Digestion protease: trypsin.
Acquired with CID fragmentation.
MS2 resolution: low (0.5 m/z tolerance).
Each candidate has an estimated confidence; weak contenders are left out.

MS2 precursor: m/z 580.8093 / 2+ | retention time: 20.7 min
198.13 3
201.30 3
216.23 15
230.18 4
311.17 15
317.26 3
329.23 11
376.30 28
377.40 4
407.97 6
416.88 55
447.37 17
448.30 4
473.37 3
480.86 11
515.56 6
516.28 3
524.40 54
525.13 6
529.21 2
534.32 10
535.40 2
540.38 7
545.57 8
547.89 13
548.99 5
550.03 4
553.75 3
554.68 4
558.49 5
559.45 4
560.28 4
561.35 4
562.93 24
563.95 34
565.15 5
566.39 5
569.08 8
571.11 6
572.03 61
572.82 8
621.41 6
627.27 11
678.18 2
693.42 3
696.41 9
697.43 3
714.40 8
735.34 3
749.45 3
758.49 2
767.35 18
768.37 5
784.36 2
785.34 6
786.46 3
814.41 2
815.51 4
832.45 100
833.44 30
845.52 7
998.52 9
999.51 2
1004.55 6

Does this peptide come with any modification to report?
Yes. What should be reported: acetylation on the N-terminus and a TMT 6/10/11-plex tag on K9.

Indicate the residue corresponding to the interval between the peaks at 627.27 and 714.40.
A gap of 87.13 fits serine (S), residue mass 87.03.

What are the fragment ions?
376.30,y1
447.37,y2
534.32,y3
621.41,y4
832.45,y6
416.88,y6++
480.86,y7++
524.40,y8++
329.23,b3
540.38,b5
627.27,b6
714.40,b7
785.34,b8
814.41,y6-H2O
815.51,y6-NH3
311.17,b3-H2O
696.41,b7-H2O
767.35,b8-H2O
572.03,precursor-H2O++
377.40,y1 13C
448.30,y2 13C
535.40,y3 13C
786.46,b8 13C
833.44,y6 13C

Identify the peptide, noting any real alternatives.
(+42.01)-ASQPNSSAK(+229.16) (confidence 99%)

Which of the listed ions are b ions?
b3, b5, b6, b7 and b8.

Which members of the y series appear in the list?
y1, y2, y3, y4, y6, y7 and y8.